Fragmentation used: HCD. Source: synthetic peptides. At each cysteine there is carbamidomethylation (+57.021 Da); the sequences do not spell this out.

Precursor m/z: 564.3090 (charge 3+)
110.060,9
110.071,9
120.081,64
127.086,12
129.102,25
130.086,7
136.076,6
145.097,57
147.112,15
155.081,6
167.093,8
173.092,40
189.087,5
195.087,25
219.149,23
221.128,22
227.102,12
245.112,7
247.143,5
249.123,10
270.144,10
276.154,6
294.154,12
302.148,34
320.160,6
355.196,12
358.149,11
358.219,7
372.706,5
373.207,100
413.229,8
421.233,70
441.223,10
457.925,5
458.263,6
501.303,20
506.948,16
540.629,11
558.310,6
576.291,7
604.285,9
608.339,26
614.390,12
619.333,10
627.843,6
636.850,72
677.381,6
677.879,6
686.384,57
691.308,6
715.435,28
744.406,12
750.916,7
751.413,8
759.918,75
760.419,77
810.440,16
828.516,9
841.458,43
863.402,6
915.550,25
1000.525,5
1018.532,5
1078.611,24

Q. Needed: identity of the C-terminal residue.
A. It is lysine (K).

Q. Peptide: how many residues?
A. Length: 15 residues.

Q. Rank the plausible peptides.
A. ATFVGHYSITLKPEK
Reliability: 99%

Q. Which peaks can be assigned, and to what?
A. 373.21: y3+, 760.42: y13++ 13C, 759.92: y13++, 636.85: y11++, 120.08: immonium F, 686.38: y12++, 145.10: a2+, 173.09: b2+, 302.15: b3-H2O+, 715.44: y6+, 608.34: y10++, 129.10: y1-H2O+, 915.55: y8+, 195.09: internal-GH, 1078.61: y9+, 219.15: internal-FV-CO, 221.13: internal-TF-CO, 501.30: y4+, 506.95: y13+++, 810.44: y14++, 147.11: y1+, 355.20: y3-H2O+, 227.10: internal-PE, 294.15: internal-VGH, 614.39: y5+, 358.15: internal-GHY, 540.63: y14+++, 441.22: internal-FVGH, 249.12: internal-TF, 110.07: immonium H, 828.52: y7+, 751.41: y13-H2O++ 13C, 167.09: internal-GH-CO, 130.09: y1-NH3+, 358.22: y6++, 750.92: y13-H2O++, 863.40: b8+, 155.08: b2-H2O+, 558.31: precursor-H2O+++, 627.84: y11-H2O++, 320.16: b3+, 458.26: y12+++ 13C, 136.08: immonium Y, 276.15: y2+, 677.88: y12-H2O++ 13C, 677.38: y12-H2O++, 457.93: y12+++, 247.14: internal-FV